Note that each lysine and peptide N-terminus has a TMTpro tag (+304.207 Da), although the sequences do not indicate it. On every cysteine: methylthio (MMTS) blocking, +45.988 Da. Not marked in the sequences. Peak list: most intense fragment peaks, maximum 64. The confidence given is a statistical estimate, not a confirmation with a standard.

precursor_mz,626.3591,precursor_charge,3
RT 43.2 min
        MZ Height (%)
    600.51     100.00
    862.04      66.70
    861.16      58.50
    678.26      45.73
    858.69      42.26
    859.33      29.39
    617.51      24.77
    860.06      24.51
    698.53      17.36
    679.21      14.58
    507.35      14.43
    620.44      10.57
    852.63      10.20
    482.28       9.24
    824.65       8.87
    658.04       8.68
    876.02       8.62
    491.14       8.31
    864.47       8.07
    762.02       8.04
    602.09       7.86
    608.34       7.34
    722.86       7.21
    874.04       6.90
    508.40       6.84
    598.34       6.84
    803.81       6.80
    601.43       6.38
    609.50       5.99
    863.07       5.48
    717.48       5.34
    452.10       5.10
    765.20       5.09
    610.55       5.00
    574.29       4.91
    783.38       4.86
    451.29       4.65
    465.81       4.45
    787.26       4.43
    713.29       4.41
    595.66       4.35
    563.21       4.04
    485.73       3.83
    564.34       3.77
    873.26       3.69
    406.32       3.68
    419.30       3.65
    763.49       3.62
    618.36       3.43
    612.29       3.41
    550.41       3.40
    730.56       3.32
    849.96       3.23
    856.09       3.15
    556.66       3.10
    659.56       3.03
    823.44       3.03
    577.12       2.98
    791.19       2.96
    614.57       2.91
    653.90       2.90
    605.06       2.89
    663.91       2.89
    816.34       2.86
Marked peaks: 507.35 = y6++, 600.51 = y8++ +GE, 658.04 = y9++ +N[+0.9840], 678.26 = b3 +EEN[+0.9840], 864.47 = b5 +GE, 698.53 = b7++ +VK, 482.28 = y4 or b6++, 620.44 = precursor-H2O+++, 679.21 = b3 isotope
Plausible peptides:
1) EEN[+0.9840]GEVKPLPR (confidence 95%)
Theoretical neutral mass: 1876.0551 Da
Explained intensity: 32%
Protein match: Lysine-specific demethylase RSBN1L (RSBN1L, Q6PCB5)
Position in protein: 185-195
Taxon: Homo sapiens
Neutral mass: 1876.055 Da

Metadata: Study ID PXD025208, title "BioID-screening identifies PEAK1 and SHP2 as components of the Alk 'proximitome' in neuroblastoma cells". Taxonomy: Homo sapiens. Conditions of this sample: strain: neuroblastoma cell line expressing inducible ALK-BirA*; material: cells; extract: streptavidin pull-down of biotinylated proteins. Digestion protease: trypsin. Fragmentation by CID; spectra measured on Orbitrap Fusion Lumos. Fragments were measured at unit resolution, so match them within 0.5 m/z.